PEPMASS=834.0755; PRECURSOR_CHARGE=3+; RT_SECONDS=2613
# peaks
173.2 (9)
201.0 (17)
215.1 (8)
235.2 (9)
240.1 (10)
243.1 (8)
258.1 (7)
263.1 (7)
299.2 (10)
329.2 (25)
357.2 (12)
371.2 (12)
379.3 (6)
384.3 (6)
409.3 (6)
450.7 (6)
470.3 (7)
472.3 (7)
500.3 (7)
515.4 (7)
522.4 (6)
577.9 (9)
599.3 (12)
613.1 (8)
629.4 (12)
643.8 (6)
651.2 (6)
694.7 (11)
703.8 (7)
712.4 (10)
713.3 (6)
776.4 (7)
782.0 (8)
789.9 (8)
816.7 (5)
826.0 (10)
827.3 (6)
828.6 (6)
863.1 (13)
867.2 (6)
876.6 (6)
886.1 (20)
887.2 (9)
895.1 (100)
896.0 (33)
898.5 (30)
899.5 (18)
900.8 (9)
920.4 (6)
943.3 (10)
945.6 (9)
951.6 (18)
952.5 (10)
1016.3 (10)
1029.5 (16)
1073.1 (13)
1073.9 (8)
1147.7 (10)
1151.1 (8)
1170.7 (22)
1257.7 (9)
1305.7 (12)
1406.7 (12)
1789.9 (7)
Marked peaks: y3+ +TMK (379.3) | y5+ +HI (629.4) | y8+ +PGD (898.5) | y9+ +M (1029.5) | y9++ (515.4) | y14++ (782.0) | y16++ +PE (895.1) | y17++ +I (951.6) | y18++ +E (1016.3) | b2+ +VT (201.0) | b3+ +G (258.1) | b4+ +V (357.2) | b5+ +I (470.3) | b6+ +E (599.3) | b7+ +I (712.4) | b12++ (613.1) | y16-H2O++ (886.1) | b3-H2O+ (240.1) | b9-H2O+ (920.4) | a2+ (173.2) | a4+ (329.2) | b7+ isotope (713.3) | y8+ isotope (899.5)
Interpretation: VTGVIEIPEGTEM[Oxidation]VMPGDHITMK (0.98)
Theoretical neutral mass: 2499.2059 Da | Share of listed intensity explained: 50% | Backbone bonds with an ion: 12 of 22 | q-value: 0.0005 | Source protein: Elongation factor Tu (tuf, B8I5N8) | Order not fixed by the main ion series: V1-T2, P8-E9, G10-E12, M13-V14, P16-D18, H19-I20, T21-K23

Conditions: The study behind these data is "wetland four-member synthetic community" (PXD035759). Sample conditions: organism: Ruminiclostridium cellulolyticum + Desulfovibrio vulgaris + Methanospirillum hungatei + Methanosaeta concilii; strain: H10 + Hildenborough + JF-1 + GP6; material: cells (quad-culture cell pellet); medium: modified VM medium with 10 g/L cellulose. Proteolysis was carried out with trypsin. MS2 spectra: HCD, acquired on LTQ Orbitrap Elite. Expect fragment mass errors of up to 0.5 m/z.